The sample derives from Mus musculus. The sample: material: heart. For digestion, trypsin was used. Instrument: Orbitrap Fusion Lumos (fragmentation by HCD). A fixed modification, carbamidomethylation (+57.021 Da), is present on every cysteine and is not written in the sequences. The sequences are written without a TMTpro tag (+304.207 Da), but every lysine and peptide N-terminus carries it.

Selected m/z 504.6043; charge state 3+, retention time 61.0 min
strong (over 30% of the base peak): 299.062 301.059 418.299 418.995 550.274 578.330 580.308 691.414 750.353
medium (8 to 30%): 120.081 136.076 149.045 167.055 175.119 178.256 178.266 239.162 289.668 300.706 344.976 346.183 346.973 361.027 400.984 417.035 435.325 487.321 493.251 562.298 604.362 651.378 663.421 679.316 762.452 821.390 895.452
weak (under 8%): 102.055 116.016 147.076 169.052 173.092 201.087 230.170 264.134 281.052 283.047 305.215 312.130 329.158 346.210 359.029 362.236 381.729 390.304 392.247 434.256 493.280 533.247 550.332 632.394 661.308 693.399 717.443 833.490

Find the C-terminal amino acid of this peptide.
R, that is, arginine.

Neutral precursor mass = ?
Taking the proton mass 1.00728 off the m/z and then multiplying by 3 gives 1510.791 Da.

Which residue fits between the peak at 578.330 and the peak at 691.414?
The spacing of 113.084 matches leucine or isoleucine (L/I), whose residue mass is 113.084.

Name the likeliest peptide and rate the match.
LCLAAEGFGNR
Estimated confidence: 0.99

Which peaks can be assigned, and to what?
175.12: y1; 346.18: y3; 493.25: y4; 550.27: y5; 679.32: y6; 750.35: y7; 821.39: y8; 418.30: b1; 578.33: b2; 691.41: b3; 762.45: b4; 833.49: b5; 329.16: y3-NH3; 533.25: y5-NH3; 661.31: y6-H2O; 390.30: a1; 550.33: a2; 663.42: a3; 173.09: int AE-CO; 201.09: int AE; 102.06: Imm-E; 120.08: Imm-F; 305.22: cleaved tag

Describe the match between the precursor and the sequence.
Calc. m/z 504.6035, error +1.6 ppm.

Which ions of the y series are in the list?
y1, y3, y4, y5, y6, y7 and y8.